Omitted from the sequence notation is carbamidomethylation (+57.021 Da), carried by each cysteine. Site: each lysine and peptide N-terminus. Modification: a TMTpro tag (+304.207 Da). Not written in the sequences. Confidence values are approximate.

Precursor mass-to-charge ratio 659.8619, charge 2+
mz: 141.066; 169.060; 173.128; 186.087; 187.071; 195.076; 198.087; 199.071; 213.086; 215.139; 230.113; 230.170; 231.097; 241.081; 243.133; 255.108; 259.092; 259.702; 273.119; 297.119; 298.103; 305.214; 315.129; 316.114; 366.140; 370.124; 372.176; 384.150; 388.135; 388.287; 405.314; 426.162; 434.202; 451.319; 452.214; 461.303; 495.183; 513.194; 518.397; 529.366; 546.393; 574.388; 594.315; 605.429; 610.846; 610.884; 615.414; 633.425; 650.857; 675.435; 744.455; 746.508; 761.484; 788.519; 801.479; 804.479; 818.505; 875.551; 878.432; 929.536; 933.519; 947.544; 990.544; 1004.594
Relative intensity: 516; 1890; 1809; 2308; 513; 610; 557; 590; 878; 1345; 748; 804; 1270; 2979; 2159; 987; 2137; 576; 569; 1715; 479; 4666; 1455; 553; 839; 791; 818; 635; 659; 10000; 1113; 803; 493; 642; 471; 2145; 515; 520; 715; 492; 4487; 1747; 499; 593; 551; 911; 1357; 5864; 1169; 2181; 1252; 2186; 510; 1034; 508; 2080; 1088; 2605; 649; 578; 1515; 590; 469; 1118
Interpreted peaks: no ion series assigned
What it could be: no peptide assigned
Measured neutral mass: 1317.709 Da

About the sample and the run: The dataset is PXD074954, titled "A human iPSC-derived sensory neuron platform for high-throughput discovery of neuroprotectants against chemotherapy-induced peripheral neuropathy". Sample origin: Homo sapiens. The proteins had been digested by trypsin. Instrument = Orbitrap Ascend; fragmentation = HCD.